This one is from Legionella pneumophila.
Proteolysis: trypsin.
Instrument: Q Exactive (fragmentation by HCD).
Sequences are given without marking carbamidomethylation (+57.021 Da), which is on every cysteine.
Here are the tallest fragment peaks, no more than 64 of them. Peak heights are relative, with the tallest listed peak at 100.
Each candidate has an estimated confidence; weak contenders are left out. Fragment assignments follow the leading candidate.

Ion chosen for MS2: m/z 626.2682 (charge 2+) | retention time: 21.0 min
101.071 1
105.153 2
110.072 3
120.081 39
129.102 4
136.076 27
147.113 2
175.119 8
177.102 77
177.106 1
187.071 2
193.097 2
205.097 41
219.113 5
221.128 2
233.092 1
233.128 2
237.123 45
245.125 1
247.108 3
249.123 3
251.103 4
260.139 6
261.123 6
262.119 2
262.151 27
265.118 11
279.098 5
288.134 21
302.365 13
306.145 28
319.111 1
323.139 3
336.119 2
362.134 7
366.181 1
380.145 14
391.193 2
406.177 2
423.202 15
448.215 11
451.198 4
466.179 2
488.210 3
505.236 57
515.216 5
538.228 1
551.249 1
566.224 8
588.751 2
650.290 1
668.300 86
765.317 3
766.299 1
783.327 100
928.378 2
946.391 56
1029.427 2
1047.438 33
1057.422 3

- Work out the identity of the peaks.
  175.12 -> y1+ +R, 262.15 -> y2+ +S, 391.19 -> y3+ +E, 448.22 -> y4+ +G, 505.24 -> y5+ +G, 668.30 -> y6+ +Y, 783.33 -> y7+ +D, 946.39 -> y8+ +Y, 1047.44 -> y9+ +T, 205.10 -> b2+ +GF, 306.15 -> b3+ +T, 245.13 -> y2-NH3+, 488.21 -> y5-NH3+, 650.29 -> y6-H2O+, 765.32 -> y7-H2O+, 766.30 -> y7-NH3+, 928.38 -> y8-H2O+, 1029.43 -> y9-H2O+, 515.22 -> y9-H2O++, 588.75 -> y10-H2O++, 288.13 -> b3-H2O+, 451.20 -> b4-H2O+, 566.22 -> b5-H2O+, 177.10 -> a2+, 187.07 -> internal GE, 221.13 -> internal FT-CO, 237.12 -> internal TY-CO, 247.11 -> internal TY-H2O, 249.12 -> internal FT, 251.10 -> internal YD-CO, 265.12 -> internal TY, 279.10 -> internal YD, 336.12 -> internal DYG, 362.13 -> internal TYD-H2O, 380.15 -> internal TYD, 120.08 -> Imm-F, 136.08 -> Imm-Y

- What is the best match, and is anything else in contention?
  GFTYDYGGESR - 99%

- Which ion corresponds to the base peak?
  m/z 783.327 is due to y7+, that is, the last 7 residues (DYGGESR), charge 1+.

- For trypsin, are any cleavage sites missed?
  No.

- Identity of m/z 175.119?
  The peak at m/z 175.119 comes from y1+, that is, the last residue (R), charge 1+.